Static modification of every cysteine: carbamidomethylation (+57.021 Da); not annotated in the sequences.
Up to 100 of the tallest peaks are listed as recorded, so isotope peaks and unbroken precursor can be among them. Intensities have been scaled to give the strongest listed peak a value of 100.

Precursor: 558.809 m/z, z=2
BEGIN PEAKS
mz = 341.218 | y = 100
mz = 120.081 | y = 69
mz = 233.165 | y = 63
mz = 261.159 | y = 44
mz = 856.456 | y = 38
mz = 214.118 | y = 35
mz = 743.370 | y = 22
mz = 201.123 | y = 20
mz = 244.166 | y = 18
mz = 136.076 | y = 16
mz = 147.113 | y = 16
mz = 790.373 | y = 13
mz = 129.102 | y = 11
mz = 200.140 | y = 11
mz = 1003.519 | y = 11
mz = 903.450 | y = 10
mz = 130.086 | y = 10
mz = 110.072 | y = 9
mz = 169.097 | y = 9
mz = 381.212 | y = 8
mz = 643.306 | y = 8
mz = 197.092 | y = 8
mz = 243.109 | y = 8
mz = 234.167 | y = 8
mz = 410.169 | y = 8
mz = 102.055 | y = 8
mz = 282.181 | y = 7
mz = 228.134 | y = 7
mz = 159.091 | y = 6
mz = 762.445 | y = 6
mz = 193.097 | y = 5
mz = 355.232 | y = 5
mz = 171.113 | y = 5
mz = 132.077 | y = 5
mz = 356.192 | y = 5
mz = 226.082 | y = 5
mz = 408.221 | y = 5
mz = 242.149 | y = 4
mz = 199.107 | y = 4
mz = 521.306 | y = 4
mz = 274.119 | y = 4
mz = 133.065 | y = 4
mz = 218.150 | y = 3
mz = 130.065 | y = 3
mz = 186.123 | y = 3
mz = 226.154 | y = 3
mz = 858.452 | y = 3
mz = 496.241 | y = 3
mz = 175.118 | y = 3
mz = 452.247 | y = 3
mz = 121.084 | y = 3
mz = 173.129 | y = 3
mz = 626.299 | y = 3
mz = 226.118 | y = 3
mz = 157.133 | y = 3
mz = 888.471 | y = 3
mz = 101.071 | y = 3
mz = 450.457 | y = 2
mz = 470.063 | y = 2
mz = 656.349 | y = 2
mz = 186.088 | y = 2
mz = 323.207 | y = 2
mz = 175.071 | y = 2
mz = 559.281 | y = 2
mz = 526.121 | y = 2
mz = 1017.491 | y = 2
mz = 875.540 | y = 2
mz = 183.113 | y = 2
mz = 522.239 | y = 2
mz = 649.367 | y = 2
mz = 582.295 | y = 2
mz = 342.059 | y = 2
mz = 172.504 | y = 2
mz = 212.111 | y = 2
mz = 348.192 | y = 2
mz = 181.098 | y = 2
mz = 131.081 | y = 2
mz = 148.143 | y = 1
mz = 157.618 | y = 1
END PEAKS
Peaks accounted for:
- y1 +K, 147.113
- y2 +P, 244.166
- y3 +P, 341.218
- y6 +SWE, 743.370
- y7 +L, 856.456
- y8 +F, 1003.519
- b2 +IF, 261.159
- y1-18, 129.102
- y1-17, 130.086
- y2-18, 226.154
- y3-18, 323.207
- y4-18, 452.247
- a2, 233.165
- int LS-28, 173.129
- int LS-18, 183.113
- int LS, 201.123
- int SW, 274.119
- int FLS, 348.192
- Imm-E, 102.055
- Imm-F, 120.081
- Imm-W, 159.091
- Imm-F M+1, 121.084
- a2 M+1, 234.167
Peptide call: IFLSWEPPK 99%
Formula: C56H81N11O13; Intensity explained: 62%; Bond coverage: 6 of 8; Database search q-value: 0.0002; Protein's organism: Danio rerio

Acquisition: Species of origin: Danio rerio. Sample conditions: material: larval heads. Protease for the digest: trypsin. The instrument in this experiment was Q Exactive. Note that fragments of known charge are reported as if singly charged.